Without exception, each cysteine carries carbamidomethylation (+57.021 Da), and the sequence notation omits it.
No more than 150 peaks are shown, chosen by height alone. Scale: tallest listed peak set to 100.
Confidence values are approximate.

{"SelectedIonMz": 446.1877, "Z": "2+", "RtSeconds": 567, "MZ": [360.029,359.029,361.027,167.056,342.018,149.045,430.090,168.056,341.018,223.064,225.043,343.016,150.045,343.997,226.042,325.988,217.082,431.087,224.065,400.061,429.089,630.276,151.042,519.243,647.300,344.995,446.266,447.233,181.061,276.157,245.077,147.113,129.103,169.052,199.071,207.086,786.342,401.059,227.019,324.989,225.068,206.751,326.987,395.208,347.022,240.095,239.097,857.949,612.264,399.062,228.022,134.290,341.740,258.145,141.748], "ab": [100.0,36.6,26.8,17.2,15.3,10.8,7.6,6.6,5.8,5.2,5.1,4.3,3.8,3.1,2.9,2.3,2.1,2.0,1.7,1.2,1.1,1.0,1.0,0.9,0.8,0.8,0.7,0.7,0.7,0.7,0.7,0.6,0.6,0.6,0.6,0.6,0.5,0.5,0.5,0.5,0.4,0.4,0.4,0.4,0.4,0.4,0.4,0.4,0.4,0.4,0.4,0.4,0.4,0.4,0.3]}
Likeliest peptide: DEQNEEK, probability 60%; anything else, probability 40%
Observed mass: 890.361 Da
Fragment annotation:
129.103,y1-H2O
147.113,y1
217.082,a2
245.077,b2
258.145,y2-H2O
276.157,y2
519.243,y4
630.276,y5-NH3
647.300,y5

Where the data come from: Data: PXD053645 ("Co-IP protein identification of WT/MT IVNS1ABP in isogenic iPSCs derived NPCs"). Species of origin: Homo sapiens. Sample details: material: iPSC-derived neural progenitor cells; extract: IVNS1ABP antibody co-immunoprecipitation. Digest: trypsin. Spectra were acquired by HCD fragmentation; the instrument was LTQ Orbitrap Elite.